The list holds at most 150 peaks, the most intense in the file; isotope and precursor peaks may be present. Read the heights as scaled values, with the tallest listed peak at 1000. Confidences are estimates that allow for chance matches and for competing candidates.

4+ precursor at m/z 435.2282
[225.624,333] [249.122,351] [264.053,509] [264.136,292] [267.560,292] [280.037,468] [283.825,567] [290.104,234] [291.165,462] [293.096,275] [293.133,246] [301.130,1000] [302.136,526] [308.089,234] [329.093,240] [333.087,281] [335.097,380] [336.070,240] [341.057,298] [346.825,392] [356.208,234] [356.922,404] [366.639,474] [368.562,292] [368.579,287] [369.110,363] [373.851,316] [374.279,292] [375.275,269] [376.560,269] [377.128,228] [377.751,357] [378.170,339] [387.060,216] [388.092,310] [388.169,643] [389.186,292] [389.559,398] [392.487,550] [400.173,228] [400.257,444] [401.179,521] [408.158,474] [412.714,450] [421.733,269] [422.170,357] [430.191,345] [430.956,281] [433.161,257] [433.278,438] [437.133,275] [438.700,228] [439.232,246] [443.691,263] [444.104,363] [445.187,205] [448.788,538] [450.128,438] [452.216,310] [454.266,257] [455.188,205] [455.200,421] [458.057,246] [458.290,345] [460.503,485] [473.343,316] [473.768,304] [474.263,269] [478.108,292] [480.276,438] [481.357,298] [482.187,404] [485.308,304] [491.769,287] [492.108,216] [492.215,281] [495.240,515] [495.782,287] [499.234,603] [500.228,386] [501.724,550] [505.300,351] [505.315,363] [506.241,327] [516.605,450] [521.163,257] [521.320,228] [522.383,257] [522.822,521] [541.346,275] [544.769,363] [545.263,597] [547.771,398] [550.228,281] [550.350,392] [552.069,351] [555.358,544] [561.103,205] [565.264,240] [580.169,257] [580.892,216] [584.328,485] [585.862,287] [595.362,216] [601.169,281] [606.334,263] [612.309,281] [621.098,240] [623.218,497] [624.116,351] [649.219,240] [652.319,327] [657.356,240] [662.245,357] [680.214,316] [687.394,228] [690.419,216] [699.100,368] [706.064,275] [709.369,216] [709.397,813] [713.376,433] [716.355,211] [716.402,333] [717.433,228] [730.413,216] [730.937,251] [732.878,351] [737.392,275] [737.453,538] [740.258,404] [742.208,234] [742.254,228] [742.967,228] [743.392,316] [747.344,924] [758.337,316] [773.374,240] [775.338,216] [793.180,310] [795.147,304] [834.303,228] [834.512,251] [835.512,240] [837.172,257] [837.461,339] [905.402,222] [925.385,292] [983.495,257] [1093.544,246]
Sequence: PYHTFEEPTYVKVK
Confidence: 90%
Mods: none
Chemical formula: C83H120N18O23
Error: +3.6 ppm
Share of listed intensity explained: 10%
Bond coverage: 6 of 13
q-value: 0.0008
Neutral mass: 1736.884 Da
Order not fixed by the main ion series: P1-T4, F5-E6, T9-Y10, K12-K14
Assignments: y3 at 374.279, y4 at 473.343, y6 at 737.453, y7 at 834.512, b4 at 499.234, b6 at 775.338, b6++ at 388.169, y8-NH3++ at 473.768, b7-H2O++ at 443.691, b8-H2O++ at 492.215, a6 at 747.344, y7 13C at 835.512

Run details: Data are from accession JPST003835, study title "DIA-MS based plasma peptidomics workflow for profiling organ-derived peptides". Organism(s): Mus musculus. No protease was added before measurement. The data come from timsTOF HT.